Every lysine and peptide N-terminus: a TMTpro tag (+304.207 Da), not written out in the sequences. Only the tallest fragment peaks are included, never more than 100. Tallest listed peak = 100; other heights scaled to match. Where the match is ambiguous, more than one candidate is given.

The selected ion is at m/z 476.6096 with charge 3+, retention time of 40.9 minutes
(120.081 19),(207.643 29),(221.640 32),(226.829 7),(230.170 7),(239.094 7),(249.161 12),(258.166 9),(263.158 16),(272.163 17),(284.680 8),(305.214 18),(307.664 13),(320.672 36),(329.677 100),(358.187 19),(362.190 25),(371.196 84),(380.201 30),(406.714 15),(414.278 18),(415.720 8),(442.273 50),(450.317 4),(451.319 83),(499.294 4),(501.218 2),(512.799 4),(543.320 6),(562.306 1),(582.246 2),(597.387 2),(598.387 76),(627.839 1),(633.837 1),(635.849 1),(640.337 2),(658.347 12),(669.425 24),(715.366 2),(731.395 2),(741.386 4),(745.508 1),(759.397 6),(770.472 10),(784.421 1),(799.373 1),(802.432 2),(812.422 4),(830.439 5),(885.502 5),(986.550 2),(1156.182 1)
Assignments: 329.677 [b3^2], 371.196 [b4-H2O^2], 451.319 [y1], 598.387 [y2], 442.273 [b1], 320.672 [b3-H2O^2], 221.640 [b1^2], 380.201 [b4^2], 669.425 [y3], 120.081 [immonium F], 414.278 [a1], 305.214 [intact tag], 272.163 [b2^2], 263.158 [b2-H2O^2], 406.714 [b5-H2O^2], 658.347 [b3], 770.472 [y4], 415.720 [b5^2], 759.397 [b4], 543.320 [b2], 830.439 [b5], 885.502 [y5], 741.386 [b4-H2O], 812.422 [b5-H2O], 802.432 [a5], 731.395 [a4], 640.337 [b3-H2O], 986.550 [y6]
Sequence: HTDTAFK, probability 0.99
Molecular formula: C52[13C]14H104N12[15N]4O18
Monoisotopic mass: 1426.8066 Da
Precursor error: +0.3 ppm
Bond coverage: 6 of 6
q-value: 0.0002

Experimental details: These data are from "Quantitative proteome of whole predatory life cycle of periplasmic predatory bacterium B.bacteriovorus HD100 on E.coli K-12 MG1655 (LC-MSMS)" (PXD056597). The sample is from Bdellovibrio bacteriovorus HD100. Sample details: strain: HD100 and K-12 MG1655; material: cell pellet; genotype: wild type; medium: Ca/HEPES buffer. Enzymatic digestion was performed using trypsin. These spectra were measured on Orbitrap Fusion Lumos.